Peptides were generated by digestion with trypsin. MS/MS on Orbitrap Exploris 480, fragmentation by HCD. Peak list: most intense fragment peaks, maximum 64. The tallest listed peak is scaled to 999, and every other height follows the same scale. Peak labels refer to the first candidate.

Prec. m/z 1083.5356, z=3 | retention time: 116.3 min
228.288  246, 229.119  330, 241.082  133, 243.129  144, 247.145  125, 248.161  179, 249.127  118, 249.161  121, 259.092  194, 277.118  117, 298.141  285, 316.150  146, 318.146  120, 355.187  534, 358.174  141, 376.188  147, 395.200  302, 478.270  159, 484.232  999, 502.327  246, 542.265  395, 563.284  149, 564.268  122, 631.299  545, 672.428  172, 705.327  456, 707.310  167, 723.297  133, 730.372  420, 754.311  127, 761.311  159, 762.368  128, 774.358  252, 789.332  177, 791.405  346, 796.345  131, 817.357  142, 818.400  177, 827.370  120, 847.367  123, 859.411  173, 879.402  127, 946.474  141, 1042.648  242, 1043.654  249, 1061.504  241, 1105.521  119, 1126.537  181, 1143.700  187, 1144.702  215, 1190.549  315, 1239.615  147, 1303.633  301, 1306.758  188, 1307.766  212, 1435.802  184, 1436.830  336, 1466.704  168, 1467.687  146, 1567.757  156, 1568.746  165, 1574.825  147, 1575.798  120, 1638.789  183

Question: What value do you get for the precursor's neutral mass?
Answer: 3247.585 Da, i.e. (m/z − 1.00728) × 3.

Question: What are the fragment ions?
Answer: y(5) (705.327), y(4) (542.265), b(7) (791.405), b(2) (229.119), y(9) (1190.549), y(3) (395.200), y(10) (1303.633), b(3)-H2O (298.141), b(7)-NH3 (774.358), y(8) (1061.504), y(13) (1638.789), y(2) (248.161), y(6) (818.400), y(11) (1466.704), y(4)-CH4SO (478.270), y(12) (1567.757), int(EFV) (376.188), b(3) (316.150), y(7) (946.474), b(5) (564.268), b(10)-NH3 (1105.521)

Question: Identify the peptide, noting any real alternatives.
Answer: DISFTNILSMLEFVATYIEDQLYFM[Oxidation]TK
Confidence: near certain, 99%

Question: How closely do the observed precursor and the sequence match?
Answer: The calculated m/z equals 1083.5309; accordingly, the error equals +4.3 ppm.

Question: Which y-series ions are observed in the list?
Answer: y2, y3, y4, y5, y6, y7, y8, y9, y10, y11, y12 and y13.

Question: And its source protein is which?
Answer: Uncharacterized protein (A0A8R2R0R9), residues 335 to 361 (not unique: other genes encoding it, 5).